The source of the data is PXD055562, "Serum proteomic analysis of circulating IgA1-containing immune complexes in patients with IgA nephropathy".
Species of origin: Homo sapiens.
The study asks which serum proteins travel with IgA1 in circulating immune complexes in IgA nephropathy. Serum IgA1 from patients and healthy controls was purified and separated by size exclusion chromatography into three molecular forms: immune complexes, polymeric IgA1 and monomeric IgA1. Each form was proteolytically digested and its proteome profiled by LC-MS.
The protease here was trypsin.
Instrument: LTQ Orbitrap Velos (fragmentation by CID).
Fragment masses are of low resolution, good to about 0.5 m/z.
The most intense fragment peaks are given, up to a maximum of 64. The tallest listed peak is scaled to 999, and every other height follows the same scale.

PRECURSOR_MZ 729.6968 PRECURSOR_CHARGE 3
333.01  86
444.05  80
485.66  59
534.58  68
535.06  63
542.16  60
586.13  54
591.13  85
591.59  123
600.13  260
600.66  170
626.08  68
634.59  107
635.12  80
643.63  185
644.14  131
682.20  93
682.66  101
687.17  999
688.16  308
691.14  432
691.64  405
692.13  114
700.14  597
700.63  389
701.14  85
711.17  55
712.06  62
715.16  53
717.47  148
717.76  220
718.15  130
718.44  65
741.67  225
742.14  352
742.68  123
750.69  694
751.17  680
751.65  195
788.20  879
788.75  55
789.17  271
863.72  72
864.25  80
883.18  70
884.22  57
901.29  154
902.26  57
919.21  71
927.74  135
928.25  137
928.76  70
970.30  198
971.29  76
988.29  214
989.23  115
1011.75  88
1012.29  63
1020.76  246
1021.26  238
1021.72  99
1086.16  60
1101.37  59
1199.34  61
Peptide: SNNKYAASSYLSLTPEQWK
How sure: 99%
Modifications: none
Error: +1.9 ppm
Matched intensity: 51%
Cleavages seen: 7 of 18
Specificity: one end was not made by the enzyme
Assigned peaks: 333.01 (y2), 534.58 (b10-H2O^2+), 542.16 (y9-H2O^2+), 591.13 (b11-H2O^2+), 600.13 (b11^2+), 643.63 (b12^2+), 687.17 (y5), 688.16 (y5 13C), 691.14 (b13-H2O^2+), 700.14 (b13^2+), 741.67 (b14-H2O^2+), 750.69 (b14^2+), 788.20 (y6), 901.29 (y7), 902.26 (y7 13C), 970.30 (y8-H2O), 988.29 (y8), 989.23 (y8 13C), 1020.76 (b18^2+), 1086.16 (b10), 1101.37 (y9), 1199.34 (b11)